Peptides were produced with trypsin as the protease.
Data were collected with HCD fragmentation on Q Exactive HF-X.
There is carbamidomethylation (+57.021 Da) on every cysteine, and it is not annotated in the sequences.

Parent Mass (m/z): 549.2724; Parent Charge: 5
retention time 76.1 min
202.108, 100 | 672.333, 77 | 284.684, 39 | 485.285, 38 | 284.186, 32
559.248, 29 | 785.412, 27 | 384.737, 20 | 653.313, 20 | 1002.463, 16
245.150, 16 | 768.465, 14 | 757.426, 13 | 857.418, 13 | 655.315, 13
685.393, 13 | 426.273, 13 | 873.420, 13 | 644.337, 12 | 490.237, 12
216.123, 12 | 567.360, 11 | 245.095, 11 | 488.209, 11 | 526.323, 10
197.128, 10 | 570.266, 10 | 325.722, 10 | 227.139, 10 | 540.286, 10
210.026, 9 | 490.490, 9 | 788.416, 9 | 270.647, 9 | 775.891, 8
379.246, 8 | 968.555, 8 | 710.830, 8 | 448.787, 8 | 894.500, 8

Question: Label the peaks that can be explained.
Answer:
270.647: y4++
488.209: b4+
540.286: y4+
559.248: b5+
570.266: y9++
644.337: a6+
653.313: y16+++
655.315: y5+
672.333: b6+
710.830: y12-NH3++
775.891: y13++
785.412: b7+
857.418: y14++
873.420: y7+
1002.463: y8+

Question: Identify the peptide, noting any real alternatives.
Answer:
  SREDALLPM(ox)YLQVAHEFADLHDR (very high, 99%)

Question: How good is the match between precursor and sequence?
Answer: Since the calculated m/z is 549.2719, the error works out to +0.9 ppm.

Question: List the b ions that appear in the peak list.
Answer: b4, b5, b6 and b7.